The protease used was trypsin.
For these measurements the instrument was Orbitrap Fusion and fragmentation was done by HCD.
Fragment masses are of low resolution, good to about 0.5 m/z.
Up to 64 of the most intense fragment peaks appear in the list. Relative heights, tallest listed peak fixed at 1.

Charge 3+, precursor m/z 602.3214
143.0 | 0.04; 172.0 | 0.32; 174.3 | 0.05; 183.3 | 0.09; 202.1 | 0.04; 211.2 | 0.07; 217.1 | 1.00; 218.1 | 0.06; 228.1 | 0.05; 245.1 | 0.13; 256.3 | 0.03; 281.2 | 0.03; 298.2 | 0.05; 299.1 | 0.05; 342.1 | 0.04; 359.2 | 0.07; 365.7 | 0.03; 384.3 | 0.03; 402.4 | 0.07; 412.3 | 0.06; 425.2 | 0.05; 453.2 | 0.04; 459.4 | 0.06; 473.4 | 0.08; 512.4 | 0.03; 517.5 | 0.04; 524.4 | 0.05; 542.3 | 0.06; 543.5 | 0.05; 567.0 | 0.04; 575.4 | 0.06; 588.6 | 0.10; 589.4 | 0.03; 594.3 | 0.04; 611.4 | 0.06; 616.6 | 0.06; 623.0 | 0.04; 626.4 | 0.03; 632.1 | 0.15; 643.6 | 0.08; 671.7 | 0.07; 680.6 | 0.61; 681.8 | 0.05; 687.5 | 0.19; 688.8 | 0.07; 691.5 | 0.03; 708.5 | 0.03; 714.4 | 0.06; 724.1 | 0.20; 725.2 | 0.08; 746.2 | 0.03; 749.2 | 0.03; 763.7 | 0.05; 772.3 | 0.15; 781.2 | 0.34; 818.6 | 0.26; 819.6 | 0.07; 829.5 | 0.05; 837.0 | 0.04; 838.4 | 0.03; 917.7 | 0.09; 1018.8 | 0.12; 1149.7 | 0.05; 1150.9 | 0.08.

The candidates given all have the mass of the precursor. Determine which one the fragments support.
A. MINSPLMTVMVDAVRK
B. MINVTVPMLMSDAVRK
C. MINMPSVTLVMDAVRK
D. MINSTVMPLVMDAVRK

Answer A: MINSPLMTVMVDAVRK.

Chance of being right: 0.99
Fragment annotation: y3 402.4, y4 473.4, y5 588.6, y6 687.5, y7 818.6, y8 917.7, y8++ 459.4, y9 1018.8, y10 1149.7, y10++ 575.4, y11++ 632.1, y12++ 680.6, y13++ 724.1, y14++ 781.2, b3 359.2, b5 543.5, a2 217.1, y14-H2O++ or y14-NH3++ 772.3, y7 13C 819.6